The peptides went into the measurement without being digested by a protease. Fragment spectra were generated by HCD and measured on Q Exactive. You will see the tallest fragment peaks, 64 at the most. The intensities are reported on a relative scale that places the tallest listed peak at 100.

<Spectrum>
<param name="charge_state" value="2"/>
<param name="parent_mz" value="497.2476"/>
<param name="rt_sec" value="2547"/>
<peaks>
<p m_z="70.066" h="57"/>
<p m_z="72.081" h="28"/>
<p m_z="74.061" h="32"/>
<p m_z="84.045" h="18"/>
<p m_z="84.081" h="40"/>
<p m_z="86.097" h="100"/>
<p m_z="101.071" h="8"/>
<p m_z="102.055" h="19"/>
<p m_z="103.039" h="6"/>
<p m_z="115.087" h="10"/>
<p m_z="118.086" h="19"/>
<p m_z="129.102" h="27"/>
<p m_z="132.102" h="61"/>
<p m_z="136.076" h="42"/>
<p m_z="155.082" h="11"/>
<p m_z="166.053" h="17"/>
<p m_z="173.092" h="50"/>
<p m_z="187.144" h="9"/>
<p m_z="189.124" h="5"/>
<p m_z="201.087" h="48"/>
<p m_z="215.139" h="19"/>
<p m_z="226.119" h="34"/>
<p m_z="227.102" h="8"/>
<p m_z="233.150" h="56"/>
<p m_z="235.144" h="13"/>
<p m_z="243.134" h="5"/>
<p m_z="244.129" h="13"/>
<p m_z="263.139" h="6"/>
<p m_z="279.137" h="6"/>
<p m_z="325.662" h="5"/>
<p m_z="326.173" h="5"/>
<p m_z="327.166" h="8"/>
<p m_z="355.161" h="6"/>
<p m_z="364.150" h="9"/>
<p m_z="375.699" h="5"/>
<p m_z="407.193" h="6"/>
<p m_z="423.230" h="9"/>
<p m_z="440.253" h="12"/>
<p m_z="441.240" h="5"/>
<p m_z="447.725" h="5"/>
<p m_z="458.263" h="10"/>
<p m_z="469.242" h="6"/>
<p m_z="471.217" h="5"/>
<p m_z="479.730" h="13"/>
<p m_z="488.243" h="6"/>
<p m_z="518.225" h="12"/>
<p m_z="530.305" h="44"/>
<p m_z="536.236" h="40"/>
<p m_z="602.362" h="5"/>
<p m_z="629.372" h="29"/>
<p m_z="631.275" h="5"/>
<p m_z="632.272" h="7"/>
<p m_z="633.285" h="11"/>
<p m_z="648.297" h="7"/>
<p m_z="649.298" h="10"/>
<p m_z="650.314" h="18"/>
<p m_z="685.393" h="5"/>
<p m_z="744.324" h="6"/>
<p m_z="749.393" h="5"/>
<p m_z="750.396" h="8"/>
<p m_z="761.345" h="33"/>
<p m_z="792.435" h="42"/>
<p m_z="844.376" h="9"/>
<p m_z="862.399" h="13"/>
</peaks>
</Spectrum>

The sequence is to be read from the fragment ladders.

Precursor m/z = 497.2476, charge = 2+, neutral mass = 992.481 Da.

y ladder from the C-terminus, baseline water + proton = 19.018:
y1 132.102: +113.084 = L/I
y2 233.150: +101.048 = T
y4 458.263: +225.113 = possibly P + Q (order not shown)
Taking the last y ion from MH+ leaves 535.22 = residues left unassigned

Here is the b series, read from the N-terminus and starting from a proton (1.007):
b2 244.129: +243.122 = possibly D + K, or R + S (order not shown)
b3 407.193: +163.064 = Y
b4 536.236: +129.043 = E
b5 633.285: +97.049 = P
b6 761.345: +128.060 = Q
b7 862.399: +101.054 = T
Delta mass, final b ion to full peptide (MH+ minus water): 113.08 = L/I

That gives [gap 243.122]YEPQTL; these steps do not settle the rest. Any L could be I.

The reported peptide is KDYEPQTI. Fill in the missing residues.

- KD: calculated 243.122, observed 243.122
Whole peptide: calculated 992.481 Da, measured 992.481.

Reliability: 0.99
Fragment matches: 70.066 immonium P, 74.061 immonium T, 84.045 immonium E-H2O, 84.081 immonium K-NH3, 86.097 immonium L/I, 101.071 immonium Q, 102.055 immonium E, 132.102 y(1), 136.076 immonium Y, 215.139 y(2)-H2O, 226.119 b(2)-H2O, 227.102 b(2)-NH3, 233.150 y(2), 244.129 b(2), 327.166 internal PQT, 355.161 internal EPQ, 407.193 b(3), 440.253 y(4)-H2O, 458.263 y(4), 488.243 precursor-H2O^2, 518.225 b(4)-H2O, 536.236 b(4), 633.285 b(5), 744.324 b(6)-NH3, 761.345 b(6), 844.376 b(7)-H2O, 862.399 b(7)